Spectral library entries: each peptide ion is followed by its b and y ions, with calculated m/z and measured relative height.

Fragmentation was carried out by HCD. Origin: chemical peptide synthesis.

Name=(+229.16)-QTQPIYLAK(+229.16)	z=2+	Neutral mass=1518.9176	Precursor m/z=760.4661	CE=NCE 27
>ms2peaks
x 358.229 rel_int 610 ion b1
x 376.276 rel_int 350 ion y1
x 447.313 rel_int 350 ion y2
x 459.276 rel_int 290 ion b2
x 467.302 rel_int 30 ion y6++
x 531.331 rel_int 10 ion y7++
x 560.397 rel_int 180 ion y3
x 587.335 rel_int 1000 ion b3
x 684.388 rel_int 30 ion b4
x 723.460 rel_int 240 ion y4
x 797.472 rel_int 180 ion b5
x 836.544 rel_int 40 ion y5
x 933.597 rel_int 730 ion y6
x 960.535 rel_int 100 ion b6
x 1061.656 rel_int 80 ion y7
x 1073.619 rel_int 100 ion b7
x 1144.656 rel_int 90 ion b8
x 1162.703 rel_int 230 ion y8

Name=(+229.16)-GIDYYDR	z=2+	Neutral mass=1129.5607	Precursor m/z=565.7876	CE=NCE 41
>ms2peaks
x 175.119 rel_int 960 ion y1
x 287.192 rel_int 170 ion b1
x 290.146 rel_int 50 ion y2
x 400.276 rel_int 120 ion b2
x 453.209 rel_int 40 ion y3
x 515.303 rel_int 1000 ion b3
x 616.273 rel_int 430 ion y4
x 678.366 rel_int 250 ion b4
x 731.299 rel_int 50 ion y5
x 841.429 rel_int 50 ion b5
x 844.384 rel_int 20 ion y6
x 956.456 rel_int 140 ion b6

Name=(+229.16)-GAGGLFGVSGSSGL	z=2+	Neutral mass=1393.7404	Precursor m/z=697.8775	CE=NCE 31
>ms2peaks
x 132.102 rel_int 110 ion y1
x 189.123 rel_int 150 ion y2
x 276.155 rel_int 180 ion y3
x 363.187 rel_int 60 ion y4
x 420.209 rel_int 60 ion y5
x 472.272 rel_int 60 ion b4
x 507.241 rel_int 230 ion y6
x 585.356 rel_int 420 ion b5
x 732.424 rel_int 440 ion b6
x 789.446 rel_int 1000 ion b7
x 888.514 rel_int 790 ion b8
x 975.546 rel_int 240 ion b9
x 1032.568 rel_int 170 ion b10
x 1119.600 rel_int 160 ion b11
x 1206.632 rel_int 40 ion b12
x 1263.653 rel_int 30 ion b13

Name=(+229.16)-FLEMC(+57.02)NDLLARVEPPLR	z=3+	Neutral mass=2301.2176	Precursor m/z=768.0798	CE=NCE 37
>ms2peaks
x 175.119 rel_int 553 ion y1
x 377.239 rel_int 211 ion b1
x 385.256 rel_int 26 ion y3
x 482.309 rel_int 1000 ion y4
x 490.323 rel_int 132 ion b2
x 582.367 rel_int 658 ion y10++
x 611.351 rel_int 79 ion y5
x 619.365 rel_int 342 ion b3
x 710.420 rel_int 105 ion y6
x 750.406 rel_int 211 ion b4
x 796.910 rel_int 105 ion b11++
x 842.437 rel_int 79 ion y14++
x 846.444 rel_int 79 ion b12++
x 906.958 rel_int 53 ion y15++
x 910.436 rel_int 53 ion b5
x 910.965 rel_int 342 ion b13++
x 959.492 rel_int 26 ion b14++
x 963.500 rel_int 105 ion y16++
x 1064.560 rel_int 79 ion b16++
x 1139.506 rel_int 237 ion b7
x 1252.590 rel_int 26 ion b8

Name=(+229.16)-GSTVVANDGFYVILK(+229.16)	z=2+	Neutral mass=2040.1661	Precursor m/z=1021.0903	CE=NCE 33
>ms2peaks
x 287.192 rel_int 110 ion b1
x 374.224 rel_int 190 ion b2
x 376.276 rel_int 1000 ion y1
x 475.271 rel_int 420 ion b3
x 489.360 rel_int 810 ion y2
x 574.340 rel_int 960 ion b4
x 602.444 rel_int 620 ion y3
x 673.408 rel_int 840 ion b5
x 701.512 rel_int 250 ion y4
x 744.445 rel_int 400 ion b6
x 858.488 rel_int 150 ion b7
x 864.576 rel_int 180 ion y5
x 973.515 rel_int 660 ion b8
x 1030.537 rel_int 180 ion b9
x 1068.666 rel_int 500 ion y7
x 1177.605 rel_int 200 ion b10
x 1183.692 rel_int 100 ion y8
x 1297.735 rel_int 140 ion y9
x 1340.668 rel_int 170 ion b11
x 1368.772 rel_int 220 ion y10
x 1439.737 rel_int 170 ion b12
x 1467.841 rel_int 140 ion y11
x 1552.821 rel_int 100 ion b13
x 1566.909 rel_int 30 ion y12
x 1665.905 rel_int 50 ion b14
x 1667.957 rel_int 20 ion y13
x 1754.989 rel_int 10 ion y14

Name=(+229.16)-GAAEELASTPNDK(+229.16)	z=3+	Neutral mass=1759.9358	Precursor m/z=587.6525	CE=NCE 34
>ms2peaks
x 351.703 rel_int 500 ion y4++
x 376.276 rel_int 800 ion y1
x 491.303 rel_int 200 ion y2
x 558.308 rel_int 200 ion b4
x 605.346 rel_int 200 ion y3
x 687.351 rel_int 1000 ion b5
x 702.398 rel_int 800 ion y4
x 800.435 rel_int 300 ion b6
x 871.472 rel_int 200 ion b7

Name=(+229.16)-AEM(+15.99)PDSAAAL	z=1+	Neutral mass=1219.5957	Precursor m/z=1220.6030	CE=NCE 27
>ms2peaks
x 301.207 rel_int 170 ion b1
x 430.250 rel_int 570 ion b2
x 577.285 rel_int 970 ion b3
x 644.325 rel_int 270 ion y7
x 674.338 rel_int 30 ion b4
x 789.365 rel_int 1000 ion b5
x 791.360 rel_int 60 ion y8
x 876.397 rel_int 310 ion b6
x 920.403 rel_int 30 ion y9
x 947.434 rel_int 660 ion b7
x 1018.471 rel_int 840 ion b8
x 1089.508 rel_int 910 ion b9

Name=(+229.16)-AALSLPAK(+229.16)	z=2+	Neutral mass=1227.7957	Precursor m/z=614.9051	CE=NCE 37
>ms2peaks
x 301.207 rel_int 235 ion b1
x 372.244 rel_int 306 ion b2
x 376.276 rel_int 214 ion y1
x 447.313 rel_int 51 ion y2
x 485.328 rel_int 265 ion b3
x 544.366 rel_int 1000 ion y3
x 572.361 rel_int 479 ion b4
x 657.450 rel_int 245 ion y4
x 685.445 rel_int 367 ion b5
x 744.482 rel_int 214 ion y5
x 782.497 rel_int 10 ion b6
x 853.534 rel_int 41 ion b7
x 857.566 rel_int 112 ion y6
x 928.603 rel_int 143 ion y7

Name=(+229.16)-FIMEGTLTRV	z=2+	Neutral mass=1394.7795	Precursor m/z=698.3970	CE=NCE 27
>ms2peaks
x 274.187 rel_int 40 ion y2
x 375.235 rel_int 40 ion y3
x 377.239 rel_int 670 ion b1
x 490.323 rel_int 470 ion b2
x 621.363 rel_int 230 ion b3
x 639.858 rel_int 1000 ion b9++
x 646.388 rel_int 870 ion y6
x 750.406 rel_int 710 ion b4
x 775.431 rel_int 180 ion y7
x 906.471 rel_int 360 ion y8
x 908.475 rel_int 200 ion b6
x 1019.555 rel_int 320 ion y9
x 1122.607 rel_int 90 ion b8

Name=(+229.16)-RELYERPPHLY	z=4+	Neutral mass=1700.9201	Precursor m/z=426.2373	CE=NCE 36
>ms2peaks
x 182.081 rel_int 756 ion y1
x 193.639 rel_int 268 ion b1++
x 258.161 rel_int 244 ion b2++
x 295.165 rel_int 195 ion y2
x 314.703 rel_int 122 ion b3++
x 359.540 rel_int 171 ion b6+++
x 386.271 rel_int 73 ion b1
x 391.891 rel_int 512 ion b7+++
x 396.234 rel_int 317 ion b4++
x 424.242 rel_int 1000 ion b8+++
x 460.756 rel_int 585 ion b5++
x 469.928 rel_int 854 ion b9+++
x 538.806 rel_int 415 ion b6++
x 626.330 rel_int 171 ion y5
x 635.859 rel_int 463 ion b8++
x 704.388 rel_int 366 ion b9++
x 920.504 rel_int 219 ion b5

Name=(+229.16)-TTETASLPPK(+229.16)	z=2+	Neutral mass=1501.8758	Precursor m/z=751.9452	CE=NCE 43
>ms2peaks
x 331.218 rel_int 280 ion b1
x 376.276 rel_int 980 ion y1
x 432.266 rel_int 150 ion b2
x 473.328 rel_int 630 ion y2
x 561.308 rel_int 360 ion b3
x 570.381 rel_int 1000 ion y3
x 662.356 rel_int 320 ion b4
x 683.465 rel_int 50 ion y4
x 733.393 rel_int 360 ion b5
x 770.497 rel_int 30 ion y5
x 820.425 rel_int 570 ion b6
x 841.534 rel_int 20 ion y6
x 933.509 rel_int 100 ion b7
x 942.582 rel_int 10 ion y7
x 1030.562 rel_int 10 ion b8

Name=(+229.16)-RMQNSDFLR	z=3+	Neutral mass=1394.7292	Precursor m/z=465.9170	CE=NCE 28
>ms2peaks
x 175.119 rel_int 300 ion y1
x 193.639 rel_int 20 ion b1++
x 259.160 rel_int 20 ion b2++
x 288.203 rel_int 40 ion y2
x 323.189 rel_int 20 ion b3++
x 380.210 rel_int 30 ion b4++
x 423.726 rel_int 20 ion b5++
x 435.271 rel_int 360 ion y3
x 481.240 rel_int 1000 ion b6++
x 517.312 rel_int 40 ion b2
x 550.298 rel_int 70 ion y4
x 554.774 rel_int 340 ion b7++
x 611.316 rel_int 240 ion b8++
x 637.330 rel_int 60 ion y5
x 751.373 rel_int 30 ion y6
x 1108.541 rel_int 20 ion b7